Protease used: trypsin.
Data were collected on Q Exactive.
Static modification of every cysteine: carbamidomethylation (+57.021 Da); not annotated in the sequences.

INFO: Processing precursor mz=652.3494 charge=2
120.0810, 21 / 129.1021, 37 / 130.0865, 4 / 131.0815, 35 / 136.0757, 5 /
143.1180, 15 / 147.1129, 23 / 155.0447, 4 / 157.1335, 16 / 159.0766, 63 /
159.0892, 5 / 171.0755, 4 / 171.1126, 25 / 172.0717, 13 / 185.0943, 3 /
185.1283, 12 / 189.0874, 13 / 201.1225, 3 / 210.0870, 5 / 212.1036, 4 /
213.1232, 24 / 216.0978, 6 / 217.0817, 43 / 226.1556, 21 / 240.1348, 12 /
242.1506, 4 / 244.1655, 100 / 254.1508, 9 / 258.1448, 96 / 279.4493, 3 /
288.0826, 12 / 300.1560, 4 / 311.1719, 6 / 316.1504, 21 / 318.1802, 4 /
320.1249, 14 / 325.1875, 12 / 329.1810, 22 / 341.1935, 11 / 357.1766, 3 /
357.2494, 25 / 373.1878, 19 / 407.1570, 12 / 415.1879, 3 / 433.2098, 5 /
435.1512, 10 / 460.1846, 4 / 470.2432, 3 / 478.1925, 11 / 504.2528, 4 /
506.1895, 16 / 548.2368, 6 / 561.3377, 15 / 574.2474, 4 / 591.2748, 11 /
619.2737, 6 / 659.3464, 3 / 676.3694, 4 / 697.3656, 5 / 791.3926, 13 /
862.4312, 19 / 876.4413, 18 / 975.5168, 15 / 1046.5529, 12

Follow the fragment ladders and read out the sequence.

For the precursor at m/z 652.3494 in charge state 2+, the neutral mass is 1302.684 Da.

With water plus a proton (19.018) as the starting point, the y ladder from the C-terminus reads:
y1 147.1129: +128.0951 = K
y2 244.1655: +97.0526 = P
y3 357.2494: +113.0839 = L/I
y5 561.3377: +204.0883 = perhaps F + G (order unknown)
y6 676.3694: +115.0317 = D
y7 791.3926: +115.0232 = D
y8 862.4312: +71.0386 = A
y9 975.5168: +113.0856 = L/I
y10 1046.5529: +71.0361 = A
Subtracting the last y ion from MH+: 257.14 = perhaps E + K, or R + T (order unknown)

b series, N-terminal end first, starting from the mass of a proton (1.007):
b2 159.0766: +158.0693 = perhaps A + S, or G + T (order unknown)
b3 258.1448: +99.0682 = V
b4 329.1810: +71.0362 = A

So far the sequence reads <158.0693>VALADD<204.0883>LPK, with masses in place of the unread parts. Leu and Ile weigh the same, so both are written L.

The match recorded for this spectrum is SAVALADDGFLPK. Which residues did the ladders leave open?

The gap of 158.0693 is SA, calculated 158.069.
The gap of 204.0883 is GF, calculated 204.090.
The whole peptide comes to 1302.682 Da, against 1302.684 measured.

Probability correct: 99%
Assigned peaks:
  147.1129 y1
  244.1655 y2
  357.2494 y3
  561.3377 y5
  676.3694 y6
  791.3926 y7
  862.4312 y8
  975.5168 y9
  1046.5529 y10
  159.0766 b2
  258.1448 b3
  329.1810 b4
  129.1021 y1-H2O
  130.0865 y1-NH3
  226.1556 y2-H2O
  659.3464 y6-NH3
  240.1348 b3-H2O
  311.1719 b4-H2O
  131.0815 a2
  143.1180 int AV-CO
  157.1335 int AL-CO
  171.1126 int AV
  185.1283 int AL
  242.1506 int AVA
  288.0826 int DDG
  300.1560 int LAD
  318.1802 int GFL
  320.1249 int DGF
  433.2098 int DGFL
  435.1512 int DDGF
  120.0810 immonium F